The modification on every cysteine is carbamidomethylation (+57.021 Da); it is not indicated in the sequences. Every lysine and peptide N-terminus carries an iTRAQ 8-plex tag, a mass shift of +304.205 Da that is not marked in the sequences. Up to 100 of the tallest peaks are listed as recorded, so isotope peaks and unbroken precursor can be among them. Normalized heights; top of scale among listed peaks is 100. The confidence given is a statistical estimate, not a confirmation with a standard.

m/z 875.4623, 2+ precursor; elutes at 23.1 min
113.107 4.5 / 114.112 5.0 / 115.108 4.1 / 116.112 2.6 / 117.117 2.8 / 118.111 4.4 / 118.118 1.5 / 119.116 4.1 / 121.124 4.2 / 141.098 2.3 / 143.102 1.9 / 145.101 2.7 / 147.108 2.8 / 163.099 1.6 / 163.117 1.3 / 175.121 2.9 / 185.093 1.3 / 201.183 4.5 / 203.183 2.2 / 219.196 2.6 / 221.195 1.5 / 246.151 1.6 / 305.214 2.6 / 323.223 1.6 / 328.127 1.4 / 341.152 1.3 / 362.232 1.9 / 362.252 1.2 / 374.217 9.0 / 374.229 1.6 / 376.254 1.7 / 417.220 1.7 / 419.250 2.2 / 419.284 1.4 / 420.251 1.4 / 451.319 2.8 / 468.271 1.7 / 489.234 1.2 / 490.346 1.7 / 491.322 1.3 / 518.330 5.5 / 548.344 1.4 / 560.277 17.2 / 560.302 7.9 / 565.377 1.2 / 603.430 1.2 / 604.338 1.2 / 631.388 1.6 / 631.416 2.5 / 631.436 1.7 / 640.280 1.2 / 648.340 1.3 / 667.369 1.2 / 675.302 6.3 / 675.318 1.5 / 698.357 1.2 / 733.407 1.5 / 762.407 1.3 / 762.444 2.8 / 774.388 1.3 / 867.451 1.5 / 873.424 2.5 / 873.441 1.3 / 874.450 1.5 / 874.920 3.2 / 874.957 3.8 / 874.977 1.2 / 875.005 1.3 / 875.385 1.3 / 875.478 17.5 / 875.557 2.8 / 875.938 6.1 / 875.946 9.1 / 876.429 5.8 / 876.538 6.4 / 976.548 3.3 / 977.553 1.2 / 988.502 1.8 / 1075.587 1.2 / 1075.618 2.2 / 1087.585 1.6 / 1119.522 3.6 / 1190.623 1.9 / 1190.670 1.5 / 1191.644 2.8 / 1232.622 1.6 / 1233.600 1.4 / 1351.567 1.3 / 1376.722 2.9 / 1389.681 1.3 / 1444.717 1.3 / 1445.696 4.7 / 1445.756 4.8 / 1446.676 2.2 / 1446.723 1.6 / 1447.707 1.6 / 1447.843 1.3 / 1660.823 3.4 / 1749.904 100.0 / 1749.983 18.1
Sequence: GGVIMDVVN[Deamidated]ADQAR - high, 99%
Mods: deamidation on N9; Chemical formula: C66[13C]7H124N21[15N]O25S; Monoisotopic mass: 1748.9034 Da; Mass error: +3.8 ppm; Backbone bonds with an ion: 12 of 13; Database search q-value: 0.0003; Organism: Arachis hypogaea; Observed mass: 1748.910 Da; Order not fixed by the main ion series: Q12-A13
Ion assignments: 1749.904 = precursor, 560.277 = y5, 374.217 = y3, 675.302 = y6, 518.330 = b3, 114.112 = reporter ion, 113.107 = reporter ion, 118.111 = reporter ion, 119.116 = reporter ion, 115.108 = reporter ion, 1119.522 = y10, 976.548 = b7, 1376.722 = b11, 175.121 = y1, 762.444 = b5, 117.117 = reporter ion, 116.112 = reporter ion, 305.214 = cleaved tag, 631.416 = b4, 1075.618 = b8, 419.250 = b2, 362.232 = b1, 1190.623 = b9, 118.118 = reporter ion, 874.450 = y8 isotope, 774.388 = y7, 873.441 = y8, 489.234 = y4, 977.553 = b7 isotope

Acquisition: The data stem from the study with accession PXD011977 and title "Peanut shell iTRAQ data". Biological source: Arachis hypogaea. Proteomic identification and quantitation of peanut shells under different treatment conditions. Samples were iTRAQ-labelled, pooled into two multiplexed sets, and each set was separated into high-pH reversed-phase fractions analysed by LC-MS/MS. Recorded for this sample: run type: fraction series; material: shell; extract: high-pH reversed-phase peptide fraction; itraq channels: mixed treatment conditions. enzyme=trypsin. Run on TripleTOF 5600.